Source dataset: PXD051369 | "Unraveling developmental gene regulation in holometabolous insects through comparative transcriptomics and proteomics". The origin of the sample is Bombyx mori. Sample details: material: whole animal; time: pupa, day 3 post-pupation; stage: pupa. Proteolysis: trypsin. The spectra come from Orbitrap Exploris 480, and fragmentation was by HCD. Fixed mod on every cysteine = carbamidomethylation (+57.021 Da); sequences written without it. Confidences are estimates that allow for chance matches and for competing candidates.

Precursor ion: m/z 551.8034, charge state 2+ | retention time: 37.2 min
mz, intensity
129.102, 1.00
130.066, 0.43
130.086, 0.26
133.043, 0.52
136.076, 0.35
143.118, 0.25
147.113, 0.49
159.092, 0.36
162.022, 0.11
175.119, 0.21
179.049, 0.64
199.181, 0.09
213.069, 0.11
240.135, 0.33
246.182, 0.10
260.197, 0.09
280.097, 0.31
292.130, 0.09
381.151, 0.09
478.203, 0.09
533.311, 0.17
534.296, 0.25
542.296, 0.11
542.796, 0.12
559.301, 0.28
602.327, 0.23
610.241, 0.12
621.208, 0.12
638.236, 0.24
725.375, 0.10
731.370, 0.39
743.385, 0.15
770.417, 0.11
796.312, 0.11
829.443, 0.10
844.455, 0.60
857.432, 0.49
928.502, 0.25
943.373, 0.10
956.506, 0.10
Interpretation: RAPFSPSNVK
Assignment confidence: 0.90
Modifications: none | Molecular formula: C49H79N15O14 | Calculated mass: 1101.5931 Da | Precursor mass error: -0.8 ppm | Matched intensity: 33% | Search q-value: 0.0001 | Source protein: Saccharopine dehydrogenase (NAD(+), L-glutamate-forming) (A0A8R1WK16) | Position in protein: 43-52 | Neutral mass: 1101.592 Da
Annotation:
147.113	y1
246.182	y2
559.301	b5
743.385	b7
857.432	b8
956.506	b9
129.102	y1-H2O
130.086	y1-NH3
725.375	b7-H2O
928.502	a9
542.796	parent-H2O++